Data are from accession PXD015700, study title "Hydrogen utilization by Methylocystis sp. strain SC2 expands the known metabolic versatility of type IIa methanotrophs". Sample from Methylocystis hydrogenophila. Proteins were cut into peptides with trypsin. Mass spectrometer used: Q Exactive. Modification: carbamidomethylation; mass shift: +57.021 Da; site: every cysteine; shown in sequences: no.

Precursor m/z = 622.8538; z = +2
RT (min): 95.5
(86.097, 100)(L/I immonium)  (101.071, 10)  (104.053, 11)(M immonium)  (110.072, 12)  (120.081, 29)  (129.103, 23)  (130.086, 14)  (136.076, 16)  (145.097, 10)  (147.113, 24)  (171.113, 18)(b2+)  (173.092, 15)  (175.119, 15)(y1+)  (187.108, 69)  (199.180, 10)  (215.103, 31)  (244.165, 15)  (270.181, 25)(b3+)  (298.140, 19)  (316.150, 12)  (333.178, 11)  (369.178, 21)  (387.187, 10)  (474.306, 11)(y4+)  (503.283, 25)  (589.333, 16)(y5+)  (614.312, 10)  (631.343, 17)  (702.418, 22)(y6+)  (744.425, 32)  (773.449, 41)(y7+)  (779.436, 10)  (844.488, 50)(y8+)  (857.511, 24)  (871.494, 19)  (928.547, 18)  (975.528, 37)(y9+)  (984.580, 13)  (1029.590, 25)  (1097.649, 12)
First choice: LGVMAALDVISR, probability 0.99
Molecular formula: C54H97N15O16S
Theoretical neutral mass: 1243.6958 Da
Intensity explained: 38%
Bonds covered: 8 of 11
Neutral mass: 1243.693 Da
Order not fixed by the main ion series: L1-G2, V9-S11
Probable second peptide in the scan: DVTALLQGLADK, 2+, precursor 622.35. Ions: 147.11 -> y1+; 215.10 -> b2+; 316.15 -> b3+; 333.18 -> y3+; 387.19 -> b4+; 503.28 -> y5+; 631.34 -> y6+; 744.43 -> y7+; 857.51 -> y8+; 928.55 -> y9+; 1029.59 -> y10+